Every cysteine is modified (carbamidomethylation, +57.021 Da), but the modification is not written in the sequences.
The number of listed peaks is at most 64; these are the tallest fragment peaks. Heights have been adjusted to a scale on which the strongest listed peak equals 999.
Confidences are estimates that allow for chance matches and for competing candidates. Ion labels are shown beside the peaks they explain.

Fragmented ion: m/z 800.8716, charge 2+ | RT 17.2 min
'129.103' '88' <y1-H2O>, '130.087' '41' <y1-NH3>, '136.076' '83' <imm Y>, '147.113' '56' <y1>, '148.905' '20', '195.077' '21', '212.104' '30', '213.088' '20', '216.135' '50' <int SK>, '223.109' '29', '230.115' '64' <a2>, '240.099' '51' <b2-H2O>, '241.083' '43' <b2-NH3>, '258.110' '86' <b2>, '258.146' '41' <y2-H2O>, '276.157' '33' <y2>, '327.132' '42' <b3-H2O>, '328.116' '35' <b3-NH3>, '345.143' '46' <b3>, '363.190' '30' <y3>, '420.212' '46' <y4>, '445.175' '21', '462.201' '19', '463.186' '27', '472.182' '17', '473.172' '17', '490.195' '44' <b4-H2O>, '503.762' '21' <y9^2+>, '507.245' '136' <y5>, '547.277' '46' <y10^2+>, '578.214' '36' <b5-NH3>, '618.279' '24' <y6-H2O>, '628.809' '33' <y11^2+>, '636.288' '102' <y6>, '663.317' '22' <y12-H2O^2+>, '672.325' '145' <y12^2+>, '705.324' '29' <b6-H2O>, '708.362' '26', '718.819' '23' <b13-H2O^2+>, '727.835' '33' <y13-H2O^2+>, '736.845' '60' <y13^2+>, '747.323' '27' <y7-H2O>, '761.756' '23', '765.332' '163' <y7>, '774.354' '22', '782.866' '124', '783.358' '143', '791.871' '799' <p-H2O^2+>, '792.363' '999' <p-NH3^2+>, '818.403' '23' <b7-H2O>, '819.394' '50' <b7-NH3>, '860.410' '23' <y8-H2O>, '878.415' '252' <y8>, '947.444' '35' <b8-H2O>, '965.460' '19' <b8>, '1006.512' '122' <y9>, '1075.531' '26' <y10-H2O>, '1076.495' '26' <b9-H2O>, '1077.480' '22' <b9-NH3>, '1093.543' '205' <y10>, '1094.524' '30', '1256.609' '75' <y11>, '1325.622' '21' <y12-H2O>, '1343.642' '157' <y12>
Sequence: QESYSKLEESGSEK
Chance of being right: 99%
Next best: none
PTMs: none
Molecular formula: C66H105N17O29
Calculated monoisotopic mass: 1599.7264 Da
Error: +1.4 ppm
Matched intensity: 89%
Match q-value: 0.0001
Neutral mass: 1599.729 Da
Residues the ladder does not order: none

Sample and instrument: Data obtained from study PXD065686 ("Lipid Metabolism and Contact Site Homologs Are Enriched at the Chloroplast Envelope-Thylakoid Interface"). Sample origin: Lathyrus oleraceus. Proteins were proteolysed with trypsin. Measured on Orbitrap Eclipse.